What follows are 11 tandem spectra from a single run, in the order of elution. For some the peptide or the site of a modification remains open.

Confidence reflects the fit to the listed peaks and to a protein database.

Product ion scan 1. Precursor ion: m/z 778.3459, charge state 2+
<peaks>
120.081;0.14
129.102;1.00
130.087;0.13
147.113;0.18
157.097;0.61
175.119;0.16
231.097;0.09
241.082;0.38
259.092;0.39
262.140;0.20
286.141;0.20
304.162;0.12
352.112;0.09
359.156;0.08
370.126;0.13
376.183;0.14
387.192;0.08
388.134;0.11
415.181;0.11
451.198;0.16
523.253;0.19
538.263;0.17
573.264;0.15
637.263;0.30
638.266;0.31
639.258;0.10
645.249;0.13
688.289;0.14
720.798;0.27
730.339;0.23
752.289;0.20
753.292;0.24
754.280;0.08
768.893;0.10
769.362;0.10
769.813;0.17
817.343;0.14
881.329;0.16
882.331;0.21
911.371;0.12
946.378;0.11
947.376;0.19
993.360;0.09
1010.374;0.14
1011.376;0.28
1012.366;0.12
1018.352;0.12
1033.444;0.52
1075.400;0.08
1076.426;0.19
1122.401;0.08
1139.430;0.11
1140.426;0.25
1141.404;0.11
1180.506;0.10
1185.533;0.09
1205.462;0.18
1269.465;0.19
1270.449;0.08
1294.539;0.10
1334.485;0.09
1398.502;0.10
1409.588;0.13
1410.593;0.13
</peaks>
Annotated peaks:
147.113 y1
262.140 y2
376.183 y3
523.253 y4
730.339 b6
1033.444 b9
1180.506 b10
1294.539 b11
1409.588 b12
129.102 y1-H2O
130.087 y1-NH3
359.156 y3-NH3
1140.426 y10-NH3
1269.465 y11-NH3
451.198 b8-NH3 2+
639.258 b11-NH3 2+
120.081 immonium F
1410.593 b12 M+1
First choice: IRESEDSTDFNDK
ID confidence: secure, 99%
Runners-up: -
Chemical formula: C63H98N18O28 | Intensity explained: 34% | Source protein: Small ribosomal subunit protein uS2m (MRPS2, Q9Y399) | Position in protein: 49-61 | Precursor neutral mass: 1554.677 Da | Cleavage: one end was not made by the enzyme

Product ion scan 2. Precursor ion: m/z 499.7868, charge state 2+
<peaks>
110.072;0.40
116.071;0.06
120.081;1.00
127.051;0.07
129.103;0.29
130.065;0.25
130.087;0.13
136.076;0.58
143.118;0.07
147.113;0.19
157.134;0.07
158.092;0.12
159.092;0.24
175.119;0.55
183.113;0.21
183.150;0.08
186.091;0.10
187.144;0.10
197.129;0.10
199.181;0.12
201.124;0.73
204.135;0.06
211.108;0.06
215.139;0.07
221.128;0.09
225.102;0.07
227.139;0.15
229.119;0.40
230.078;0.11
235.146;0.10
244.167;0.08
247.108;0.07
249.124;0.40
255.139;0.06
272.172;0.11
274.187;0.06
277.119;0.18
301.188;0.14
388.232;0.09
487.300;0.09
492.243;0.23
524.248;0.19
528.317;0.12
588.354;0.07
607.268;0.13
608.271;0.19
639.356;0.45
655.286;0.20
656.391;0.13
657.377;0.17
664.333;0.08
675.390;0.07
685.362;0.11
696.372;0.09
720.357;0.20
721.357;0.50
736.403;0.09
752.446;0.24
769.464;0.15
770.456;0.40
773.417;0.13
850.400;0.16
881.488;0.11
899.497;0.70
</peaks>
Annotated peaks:
175.119 y1
274.187 y2
388.232 y3
487.300 y4
588.354 y5
770.456 y7
899.497 y8
229.119 b2
158.092 y1-NH3
639.356 y6-H2O
752.446 y7-H2O
881.488 y8-H2O
211.108 b2-H2O
201.124 a2
First choice: VELS[Dehydrated]TVNVR
ID confidence: favoured, 80%
Runners-up: VELST[Dehydrated]VNVR [outside chance, 10%]
Too few site-determining ions to place the modification firmly.
Source protein: Small ribosomal subunit protein mS31 (MRPS31, Q92665) | Position in protein: 108-116 | Precursor neutral mass: 997.559 Da

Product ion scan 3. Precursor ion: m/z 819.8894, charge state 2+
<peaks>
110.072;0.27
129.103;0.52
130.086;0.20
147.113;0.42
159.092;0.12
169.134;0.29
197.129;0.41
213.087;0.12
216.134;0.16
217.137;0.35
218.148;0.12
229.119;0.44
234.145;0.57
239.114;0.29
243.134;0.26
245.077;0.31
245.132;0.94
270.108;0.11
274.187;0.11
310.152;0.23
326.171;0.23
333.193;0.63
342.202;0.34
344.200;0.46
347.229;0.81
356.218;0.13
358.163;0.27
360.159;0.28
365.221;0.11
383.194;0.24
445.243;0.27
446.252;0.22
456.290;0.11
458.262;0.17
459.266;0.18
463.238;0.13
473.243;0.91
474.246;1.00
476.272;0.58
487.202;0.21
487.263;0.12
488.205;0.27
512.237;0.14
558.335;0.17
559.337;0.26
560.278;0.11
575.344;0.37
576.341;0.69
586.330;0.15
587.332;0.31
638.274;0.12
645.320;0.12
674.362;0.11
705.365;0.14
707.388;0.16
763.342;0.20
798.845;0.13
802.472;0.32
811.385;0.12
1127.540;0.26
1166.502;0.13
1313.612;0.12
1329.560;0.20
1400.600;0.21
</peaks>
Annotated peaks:
147.113 y1
218.148 y2
365.221 y3
1127.540 y10
1313.612 y12
197.129 b2
326.171 b3
383.194 b4
512.237 b5
129.103 y1-H2O
130.086 y1-NH3
638.274 b7-H2O
169.134 a2
811.385 precursor-NH3 2+
First choice: [Delta:H(2)C(2)]-LGEGEGSMTKEEFAK
ID confidence: uncertain, 60%
Runners-up: -
Precursor neutral mass: 1637.764 Da

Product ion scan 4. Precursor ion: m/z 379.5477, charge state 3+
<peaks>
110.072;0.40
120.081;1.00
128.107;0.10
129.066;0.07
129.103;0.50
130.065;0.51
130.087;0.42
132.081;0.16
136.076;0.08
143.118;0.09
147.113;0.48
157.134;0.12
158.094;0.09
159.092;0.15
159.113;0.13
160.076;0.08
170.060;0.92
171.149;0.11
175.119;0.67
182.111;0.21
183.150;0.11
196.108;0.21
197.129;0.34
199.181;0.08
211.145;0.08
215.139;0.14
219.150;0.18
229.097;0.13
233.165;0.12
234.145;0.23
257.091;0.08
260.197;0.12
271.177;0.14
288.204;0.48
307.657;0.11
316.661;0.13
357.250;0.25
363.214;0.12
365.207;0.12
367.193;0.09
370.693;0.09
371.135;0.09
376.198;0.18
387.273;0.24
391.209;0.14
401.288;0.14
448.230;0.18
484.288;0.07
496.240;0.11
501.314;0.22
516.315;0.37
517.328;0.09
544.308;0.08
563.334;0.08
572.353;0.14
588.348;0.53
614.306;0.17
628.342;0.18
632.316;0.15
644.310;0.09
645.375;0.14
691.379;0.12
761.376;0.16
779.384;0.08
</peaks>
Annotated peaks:
175.119 y1
288.204 y2
391.209 b3
196.108 b3 2+
448.230 b4
158.094 y1-NH3
271.177 y2-NH3
363.214 a3
120.081 immonium F
First choice: RFSGLSAELR at M+1
ID confidence: outside chance, 30%
Runners-up: -
Precursor neutral mass: 1135.621 Da (M+1 peak)

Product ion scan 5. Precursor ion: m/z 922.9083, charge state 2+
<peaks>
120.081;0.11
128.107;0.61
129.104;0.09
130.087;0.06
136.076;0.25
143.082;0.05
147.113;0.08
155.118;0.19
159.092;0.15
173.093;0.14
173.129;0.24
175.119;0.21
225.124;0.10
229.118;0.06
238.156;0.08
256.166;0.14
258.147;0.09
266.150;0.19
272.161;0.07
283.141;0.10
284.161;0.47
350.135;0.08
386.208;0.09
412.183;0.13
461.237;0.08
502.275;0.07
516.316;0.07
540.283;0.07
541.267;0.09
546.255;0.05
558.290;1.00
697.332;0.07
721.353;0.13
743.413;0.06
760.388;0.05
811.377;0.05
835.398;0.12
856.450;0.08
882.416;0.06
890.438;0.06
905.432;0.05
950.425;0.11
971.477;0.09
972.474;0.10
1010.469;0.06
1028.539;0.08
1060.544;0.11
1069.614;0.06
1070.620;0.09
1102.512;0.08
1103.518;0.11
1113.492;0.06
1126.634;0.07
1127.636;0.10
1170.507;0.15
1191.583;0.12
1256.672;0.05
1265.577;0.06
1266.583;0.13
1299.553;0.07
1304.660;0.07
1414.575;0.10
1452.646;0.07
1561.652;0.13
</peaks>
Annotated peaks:
147.113 y1
461.237 y4
558.290 y5
721.353 y6
835.398 y7
950.425 y8
1113.492 y9
1170.507 y10
1299.553 y11
1414.575 y12
1561.652 y13
284.161 b2
546.255 b4
129.104 y1-H2O
130.087 y1-NH3
258.147 y2-H2O
386.208 y3-H2O
540.283 y5-H2O
541.267 y5-NH3
266.150 b2-H2O
128.107 a1
256.166 a2
283.141 int. PGQ
350.135 int. EGY
412.183 int. PGQE
120.081 immonium F
136.076 immonium Y
First choice: [Acetyl]-IQFDEGYDNYPGQEK
ID confidence: favoured, 80%
Runners-up: -
Precursor neutral mass: 1843.802 Da

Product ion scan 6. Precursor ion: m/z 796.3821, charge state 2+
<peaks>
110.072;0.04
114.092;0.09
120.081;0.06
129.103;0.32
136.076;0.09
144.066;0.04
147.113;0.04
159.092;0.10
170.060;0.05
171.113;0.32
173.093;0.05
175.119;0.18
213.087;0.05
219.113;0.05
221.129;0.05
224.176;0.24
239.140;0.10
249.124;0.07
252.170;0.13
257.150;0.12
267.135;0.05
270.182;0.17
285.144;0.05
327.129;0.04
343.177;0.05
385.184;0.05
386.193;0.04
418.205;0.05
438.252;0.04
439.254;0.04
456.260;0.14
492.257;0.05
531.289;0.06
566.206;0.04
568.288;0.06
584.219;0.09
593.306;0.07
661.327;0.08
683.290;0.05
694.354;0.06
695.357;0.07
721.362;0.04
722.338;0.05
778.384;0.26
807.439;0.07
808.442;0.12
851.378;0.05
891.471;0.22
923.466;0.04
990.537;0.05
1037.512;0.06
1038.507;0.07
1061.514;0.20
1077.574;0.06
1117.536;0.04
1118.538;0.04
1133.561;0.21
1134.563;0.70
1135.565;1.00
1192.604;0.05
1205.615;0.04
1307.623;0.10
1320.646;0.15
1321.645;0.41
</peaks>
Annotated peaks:
175.119 y1
492.257 y4
593.306 y5
721.362 y6
778.384 y7
891.471 y8
990.537 y9
1077.574 y10
1192.604 y11
1307.623 y12
285.144 b2
418.205 y3-NH3
267.135 b2-H2O
584.219 b5-H2O
683.290 b6-H2O
144.066 a1
257.150 a2
270.182 int. VLG
136.076 immonium Y
First choice: [Acetyl]-EIDDSVLGQTGPYR
ID confidence: favoured, 80%
Runners-up: -
Precursor neutral mass: 1590.750 Da

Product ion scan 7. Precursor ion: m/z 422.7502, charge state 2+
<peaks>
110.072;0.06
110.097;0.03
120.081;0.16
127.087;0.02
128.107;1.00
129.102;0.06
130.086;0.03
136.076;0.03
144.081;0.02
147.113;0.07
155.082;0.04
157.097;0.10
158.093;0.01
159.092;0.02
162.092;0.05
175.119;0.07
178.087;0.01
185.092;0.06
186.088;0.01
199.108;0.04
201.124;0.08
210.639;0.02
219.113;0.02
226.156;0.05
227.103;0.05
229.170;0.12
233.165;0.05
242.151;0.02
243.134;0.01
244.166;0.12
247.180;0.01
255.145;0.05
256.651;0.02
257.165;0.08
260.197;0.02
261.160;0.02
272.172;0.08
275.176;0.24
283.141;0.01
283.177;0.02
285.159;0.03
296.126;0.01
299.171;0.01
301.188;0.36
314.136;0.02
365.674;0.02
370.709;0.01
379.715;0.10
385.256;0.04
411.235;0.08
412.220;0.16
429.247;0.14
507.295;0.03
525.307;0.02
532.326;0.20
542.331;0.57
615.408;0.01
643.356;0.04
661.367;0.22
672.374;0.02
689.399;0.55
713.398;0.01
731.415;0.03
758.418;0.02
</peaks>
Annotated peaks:
147.113 y1
244.166 y2
301.188 y3
429.247 y4
542.331 y5
689.399 y6
129.102 y1-H2O
130.086 y1-NH3
226.156 y2-H2O
283.177 y3-H2O
411.235 y4-H2O
412.220 y4-NH3
525.307 y5-NH3
672.374 y6-NH3
285.159 b2-H2O
128.107 a1
275.176 a2
127.087 int. GP-CO
155.082 int. GP
158.093 int. QG-CO
186.088 int. QG
233.165 int. FL-CO
242.151 int. LQ
261.160 int. FL
283.141 int. QGP
299.171 int. LQG
120.081 immonium F
First choice: [Acetyl]-LFLQGPK
ID confidence: probable, 85%
Runners-up: -
Chemical formula: C41H65N9O10 | Intensity explained: 68% | Source protein: Pyruvate carboxylase, mitochondrial (PC, P11498) | Position in protein: 1037-1043 | Precursor neutral mass: 843.486 Da

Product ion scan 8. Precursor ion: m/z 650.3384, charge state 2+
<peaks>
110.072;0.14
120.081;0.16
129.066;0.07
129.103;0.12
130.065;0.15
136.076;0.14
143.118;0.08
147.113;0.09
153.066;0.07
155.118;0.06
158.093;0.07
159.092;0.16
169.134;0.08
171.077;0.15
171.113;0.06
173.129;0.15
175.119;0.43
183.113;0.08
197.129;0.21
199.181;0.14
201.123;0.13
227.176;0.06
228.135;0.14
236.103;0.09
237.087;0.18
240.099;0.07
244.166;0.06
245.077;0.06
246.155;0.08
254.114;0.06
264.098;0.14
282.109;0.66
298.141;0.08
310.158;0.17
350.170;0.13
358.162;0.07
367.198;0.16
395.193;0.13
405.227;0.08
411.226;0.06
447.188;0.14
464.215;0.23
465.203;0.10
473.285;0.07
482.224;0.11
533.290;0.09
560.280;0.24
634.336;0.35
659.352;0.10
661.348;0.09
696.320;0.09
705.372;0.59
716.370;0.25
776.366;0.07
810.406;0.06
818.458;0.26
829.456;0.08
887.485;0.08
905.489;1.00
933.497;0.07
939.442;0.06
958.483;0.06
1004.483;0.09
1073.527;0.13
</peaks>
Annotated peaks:
175.119 y1
661.348 y5
776.366 y6
1004.483 y8
197.129 b2
411.226 b4
158.093 y1-NH3
169.134 a2
159.092 immonium W
First choice: [Delta:H(2)C(2)]-LGVDLDAQTWR
ID confidence: outside chance, 35%
Runners-up: -
Precursor neutral mass: 1298.662 Da

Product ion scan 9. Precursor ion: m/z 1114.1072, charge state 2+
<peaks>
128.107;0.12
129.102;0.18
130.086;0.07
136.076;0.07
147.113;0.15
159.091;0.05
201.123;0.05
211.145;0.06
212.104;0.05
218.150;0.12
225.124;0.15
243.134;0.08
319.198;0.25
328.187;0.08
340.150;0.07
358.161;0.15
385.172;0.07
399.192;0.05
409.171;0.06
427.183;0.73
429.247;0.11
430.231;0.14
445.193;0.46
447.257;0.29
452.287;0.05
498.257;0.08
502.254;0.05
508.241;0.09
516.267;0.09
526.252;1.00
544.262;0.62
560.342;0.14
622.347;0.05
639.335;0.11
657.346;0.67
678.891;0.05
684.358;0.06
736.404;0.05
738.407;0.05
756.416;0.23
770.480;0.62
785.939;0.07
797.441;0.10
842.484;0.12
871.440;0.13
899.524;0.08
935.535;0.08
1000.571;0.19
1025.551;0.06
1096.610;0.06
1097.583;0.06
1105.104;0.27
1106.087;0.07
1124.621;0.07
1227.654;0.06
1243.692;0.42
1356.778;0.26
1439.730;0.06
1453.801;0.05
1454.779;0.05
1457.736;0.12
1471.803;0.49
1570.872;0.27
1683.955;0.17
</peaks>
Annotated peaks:
147.113 y1
218.150 y2
319.198 y3
447.257 y4
560.342 y5
770.480 y7
899.524 y8
1000.571 y9
1243.692 y11
622.347 y11 2+
1356.778 y12
678.891 y12 2+
1471.803 y13
736.404 y13 2+
1570.872 y14
785.939 y14 2+
1683.955 y15
842.484 y15 2+
935.535 y17 2+
243.134 b2
358.161 b3
445.193 b4
544.262 b5
657.346 b6
756.416 b7
871.440 b8
1227.654 b11
1457.736 b13
129.102 y1-H2O
130.086 y1-NH3
201.123 y2-NH3
429.247 y4-H2O
430.231 y4-NH3
1097.583 y10-H2O
1453.801 y13-H2O
1454.779 y13-NH3
225.124 b2-H2O
340.150 b3-H2O
427.183 b4-H2O
526.252 b5-H2O
639.335 b6-H2O
738.407 b7-H2O
1439.730 b13-H2O
128.107 a1
516.267 a5
1105.104 precursor-H2O 2+
211.145 int. PL
328.187 int. LVD
452.287 int. PLIQ
First choice: [Acetyl]-ISDSVLVDIKDTEPLIQTAK
ID confidence: probable, 90%
Runners-up: -
Chemical formula: C98H167N23O35 | Intensity explained: 91% | Source protein: T-complex protein 1 subunit epsilon (CCT5, P48643) | Position in protein: 151-170 | Precursor neutral mass: 2226.200 Da

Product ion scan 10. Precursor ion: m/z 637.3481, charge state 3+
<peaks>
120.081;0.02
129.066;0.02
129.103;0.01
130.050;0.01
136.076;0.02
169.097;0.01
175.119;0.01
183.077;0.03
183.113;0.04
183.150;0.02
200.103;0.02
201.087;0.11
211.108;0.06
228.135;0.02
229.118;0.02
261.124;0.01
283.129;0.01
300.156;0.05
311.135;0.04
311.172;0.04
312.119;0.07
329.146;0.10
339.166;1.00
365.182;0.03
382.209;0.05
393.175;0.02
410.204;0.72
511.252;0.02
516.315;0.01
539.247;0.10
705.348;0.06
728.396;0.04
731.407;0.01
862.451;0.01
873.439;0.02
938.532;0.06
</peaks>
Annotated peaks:
175.119 y1
516.315 y4
728.396 y6
938.532 y8
705.348 b6
873.439 b8
First choice: [Delta:H(2)C(2)]-HGLWGQPAVPLPDVELR
ID confidence: outside chance, 35%
Runners-up: -
Precursor neutral mass: 1909.022 Da

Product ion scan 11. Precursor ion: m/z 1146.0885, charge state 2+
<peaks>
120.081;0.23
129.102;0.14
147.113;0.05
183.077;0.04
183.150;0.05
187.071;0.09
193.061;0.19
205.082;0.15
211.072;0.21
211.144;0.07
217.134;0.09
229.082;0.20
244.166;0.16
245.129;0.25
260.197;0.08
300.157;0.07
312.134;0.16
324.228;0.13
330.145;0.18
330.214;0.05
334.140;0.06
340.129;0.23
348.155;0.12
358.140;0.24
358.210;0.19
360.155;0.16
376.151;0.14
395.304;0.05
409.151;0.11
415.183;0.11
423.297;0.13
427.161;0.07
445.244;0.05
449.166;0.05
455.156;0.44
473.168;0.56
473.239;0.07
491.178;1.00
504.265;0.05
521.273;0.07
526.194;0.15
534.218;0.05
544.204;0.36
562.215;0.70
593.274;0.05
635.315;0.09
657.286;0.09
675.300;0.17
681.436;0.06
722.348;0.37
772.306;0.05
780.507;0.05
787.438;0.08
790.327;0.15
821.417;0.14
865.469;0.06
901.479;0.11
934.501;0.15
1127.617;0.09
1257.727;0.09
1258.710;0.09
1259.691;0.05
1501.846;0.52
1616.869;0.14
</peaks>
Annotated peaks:
147.113 y1
244.166 y2
358.210 y3
521.273 y4
635.315 y5
722.348 y6
821.417 y7
934.501 y8
1257.727 y11
1501.846 y13
1616.869 y14
229.082 b2
376.151 b3
491.178 b4
562.215 b5
675.300 b6
790.327 b7
129.102 y1-H2O
1127.617 y10-NH3
211.072 b2-H2O
358.140 b3-H2O
473.168 b4-H2O
544.204 b5-H2O
657.286 b6-H2O
348.155 a3
534.218 a5
183.150 int. IP-CO
187.071 int. DA
211.144 int. IP
217.134 int. PF-CO
245.129 int. PF
300.157 int. DAL
324.228 int. IPI
334.140 int. FDA
360.155 int. DPF
415.183 int. DALD
423.297 int. PILV
473.239 int. LDPF
681.436 int. PFIPIL
120.081 immonium F
First choice: [Acetyl]-EGFDALDPFIPILVSNYNPK
ID confidence: favoured, 75%
Runners-up: -
Precursor neutral mass: 2290.162 Da

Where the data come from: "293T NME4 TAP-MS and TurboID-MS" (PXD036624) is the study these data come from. The analysed material came from Homo sapiens. The protease used was trypsin. Measured on Q Exactive HF (HCD).